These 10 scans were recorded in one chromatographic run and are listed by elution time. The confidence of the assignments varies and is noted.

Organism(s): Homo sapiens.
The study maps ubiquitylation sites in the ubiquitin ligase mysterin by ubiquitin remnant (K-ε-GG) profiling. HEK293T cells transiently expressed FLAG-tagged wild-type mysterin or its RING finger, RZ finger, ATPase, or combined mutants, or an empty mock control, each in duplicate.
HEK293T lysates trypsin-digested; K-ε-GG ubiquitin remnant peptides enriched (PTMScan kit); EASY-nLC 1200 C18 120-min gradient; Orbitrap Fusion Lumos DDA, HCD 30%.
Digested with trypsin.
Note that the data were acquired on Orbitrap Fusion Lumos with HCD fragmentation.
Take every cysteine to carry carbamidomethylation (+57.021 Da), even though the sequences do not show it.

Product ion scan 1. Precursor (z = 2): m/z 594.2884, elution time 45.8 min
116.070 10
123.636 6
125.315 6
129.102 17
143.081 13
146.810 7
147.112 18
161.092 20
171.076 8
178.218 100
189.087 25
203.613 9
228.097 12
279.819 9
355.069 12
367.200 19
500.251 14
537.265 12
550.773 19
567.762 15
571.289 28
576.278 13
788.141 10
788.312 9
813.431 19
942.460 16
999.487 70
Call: STGEK[GG]GFGYK
Probability correct: 99%
Lower-ranked matches: nothing close
PTMs: a diglycine remnant of ubiquitin on K5
Explained intensity: 58%
Protein: Peptidyl-prolyl cis-trans isomerase A (PPIA, P62937)
Taxon: Homo sapiens
Precursor neutral mass: 1186.562 Da
Identified fragments: [(999.487, "y8"), (571.289, "y5"), (189.087, "b2"), (161.092, "a2"), (813.431, "y6"), (367.200, "y3"), (550.773, "y9++"), (147.112, "y1"), (129.102, "y1-H2O"), (942.460, "y7"), (500.251, "y8++"), (576.278, "int(EK[GG]GF)"), (228.097, "b3-H2O"), (171.076, "b2-H2O")]

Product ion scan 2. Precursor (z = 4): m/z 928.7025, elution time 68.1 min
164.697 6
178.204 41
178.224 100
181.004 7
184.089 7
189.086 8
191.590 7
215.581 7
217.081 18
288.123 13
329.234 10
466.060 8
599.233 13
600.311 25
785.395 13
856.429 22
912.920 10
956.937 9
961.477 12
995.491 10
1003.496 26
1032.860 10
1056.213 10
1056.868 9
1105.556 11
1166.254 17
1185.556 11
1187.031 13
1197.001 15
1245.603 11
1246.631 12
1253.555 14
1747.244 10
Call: SEAEEAITSFN[Deamidated]GHKPPGSSEPITVK[GG]FAANPNQNK
Probability correct: 60%
Lower-ranked matches: nothing close
Precursor neutral mass: 3710.781 Da
Identified fragments: [(1003.496, "y9"), (600.311, "y5"), (856.429, "y8"), (217.081, "b2"), (288.123, "b3"), (599.233, "b6-H2O"), (785.395, "y7"), (1105.556, "y20++"), (1056.213, "y29+++"), (189.086, "a2")]

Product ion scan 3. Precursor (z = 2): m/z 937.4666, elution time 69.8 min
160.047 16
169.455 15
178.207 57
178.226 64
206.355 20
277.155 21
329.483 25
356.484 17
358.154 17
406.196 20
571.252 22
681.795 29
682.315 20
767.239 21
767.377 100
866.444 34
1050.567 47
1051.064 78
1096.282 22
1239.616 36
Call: YLEEVMK[GG]VPVYCTK at M+1
Probability correct: 90%
Lower-ranked matches: nothing close
PTMs: a diglycine remnant of ubiquitin on K7
Explained intensity: 34%
Protein: Phosphoacetylglucosamine mutase (PGM3, O95394)
Taxon: Homo sapiens
Precursor neutral mass: 1872.919 Da (M+1 peak)
Identified fragments: [(767.377, "y6"), (1239.616, "y9"), (866.444, "y7"), (571.252, "y4"), (277.155, "b2"), (406.196, "b3")]

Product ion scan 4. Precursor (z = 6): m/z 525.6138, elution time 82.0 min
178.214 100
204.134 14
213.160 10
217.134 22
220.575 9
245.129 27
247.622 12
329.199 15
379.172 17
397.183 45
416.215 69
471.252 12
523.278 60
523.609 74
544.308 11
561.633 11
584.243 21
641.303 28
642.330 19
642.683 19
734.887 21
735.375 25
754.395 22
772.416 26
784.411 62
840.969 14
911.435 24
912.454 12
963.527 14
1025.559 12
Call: HSATPFLK[GG]VEPFLPGHYEVLDLKPN[Deamidated]GK
Probability correct: 60%
Lower-ranked matches: nothing close
Precursor neutral mass: 3147.639 Da
Identified fragments: [(523.609, "y14+++ 13C"), (416.215, "y4"), (784.411, "y14++"), (523.278, "y14+++"), (397.183, "b4"), (641.303, "b6"), (245.129, "int(PF)"), (772.416, "y7"), (217.134, "int(PF-CO)"), (754.395, "b7"), (584.243, "int(PGHYE)"), (734.887, "b12++"), (379.172, "b4-H2O"), (329.199, "y6++"), (204.134, "y2"), (247.622, "b5++"), (544.308, "y5"), (213.160, "int(VL)")]

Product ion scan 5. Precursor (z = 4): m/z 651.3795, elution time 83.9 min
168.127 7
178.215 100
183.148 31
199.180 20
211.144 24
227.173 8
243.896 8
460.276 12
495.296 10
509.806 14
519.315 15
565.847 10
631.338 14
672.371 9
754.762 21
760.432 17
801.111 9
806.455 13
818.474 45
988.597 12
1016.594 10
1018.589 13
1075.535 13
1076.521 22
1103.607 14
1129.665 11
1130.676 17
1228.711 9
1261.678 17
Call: LPIPRPGEVLGLVGTN[Deamidated]GIGK[GG]STALK
Probability correct: 75%
Lower-ranked matches: nothing close
Precursor neutral mass: 2601.489 Da
Identified fragments: [(818.474, "y7"), (183.148, "a2"), (211.144, "b2"), (760.432, "y22+++"), (1261.678, "y12"), (519.315, "y5"), (631.338, "y12++"), (1103.607, "y10"), (988.597, "y9"), (1129.665, "b11"), (672.371, "y13-NH3++"), (1228.711, "b24++")]

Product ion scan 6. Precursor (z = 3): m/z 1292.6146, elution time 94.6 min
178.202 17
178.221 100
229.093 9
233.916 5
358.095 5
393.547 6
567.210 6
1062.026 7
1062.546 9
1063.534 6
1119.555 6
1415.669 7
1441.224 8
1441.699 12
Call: NNASTDYDLSDK[GG]SINPLGGFVHYGEVTNDFVMLK at M+1
Probability correct: 55%
Lower-ranked matches: nothing close
Precursor neutral mass: 3874.822 Da (M+1 peak)
Identified fragments: [(229.093, "b2"), (1441.224, "y25++"), (1062.026, "y19++"), (1415.669, "y12")]

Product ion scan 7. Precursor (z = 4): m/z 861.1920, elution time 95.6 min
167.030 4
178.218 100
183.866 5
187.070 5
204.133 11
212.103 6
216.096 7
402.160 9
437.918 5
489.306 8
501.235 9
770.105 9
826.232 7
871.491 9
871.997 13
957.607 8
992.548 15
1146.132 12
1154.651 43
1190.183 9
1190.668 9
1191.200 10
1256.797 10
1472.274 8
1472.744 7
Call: not identified
Precursor neutral mass: 3440.739 Da

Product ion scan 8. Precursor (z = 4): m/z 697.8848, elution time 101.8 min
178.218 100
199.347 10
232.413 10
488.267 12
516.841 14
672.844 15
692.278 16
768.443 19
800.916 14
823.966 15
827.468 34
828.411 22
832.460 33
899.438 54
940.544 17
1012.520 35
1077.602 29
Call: RW[Dioxidation]LPAGDALLQMITIHLPSPVTAQK
Probability correct: 40%
Lower-ranked matches: nothing close
Precursor neutral mass: 2787.510 Da
Identified fragments: [(899.438, "b8"), (1012.520, "b9"), (827.468, "y8"), (832.460, "y15++"), (1077.602, "y10"), (828.411, "b7"), (768.443, "y14++"), (940.544, "y9"), (823.966, "y15-NH3++"), (488.267, "b3")]

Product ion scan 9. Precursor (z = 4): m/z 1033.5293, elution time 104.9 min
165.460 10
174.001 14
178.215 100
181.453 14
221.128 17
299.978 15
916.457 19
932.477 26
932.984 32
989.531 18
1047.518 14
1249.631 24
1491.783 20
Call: TFTANQIDEIKDPSGLFYILPFQK[GG]GYLVNWDVQR at M+1
Probability correct: 40%
Lower-ranked matches: TFTAN[Deamidated]QIDEIKDPSGLFYILPFQK[GG]GYLVNWDVQR (confidence 15%)
Precursor neutral mass: 4130.088 Da (M+1 peak)
Identified fragments (first sequence): [(932.984, "y14++ 13C"), (932.477, "y14++"), (1249.631, "y10"), (1491.783, "y11"), (916.457, "y7"), (221.128, "a2")]

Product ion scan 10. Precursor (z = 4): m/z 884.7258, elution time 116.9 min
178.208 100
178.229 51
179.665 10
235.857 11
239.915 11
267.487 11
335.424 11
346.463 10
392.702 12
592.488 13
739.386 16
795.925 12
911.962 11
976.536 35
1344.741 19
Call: GIVK[GG]HLEGLSEEAIMELNLPTGIPIVYELDK at M+1
Probability correct: 60%
Lower-ranked matches: nothing close
Precursor neutral mass: 3534.874 Da (M+1 peak)
Identified fragments: [(976.536, "y8"), (1344.741, "y12"), (739.386, "b13++"), (795.925, "b14++")]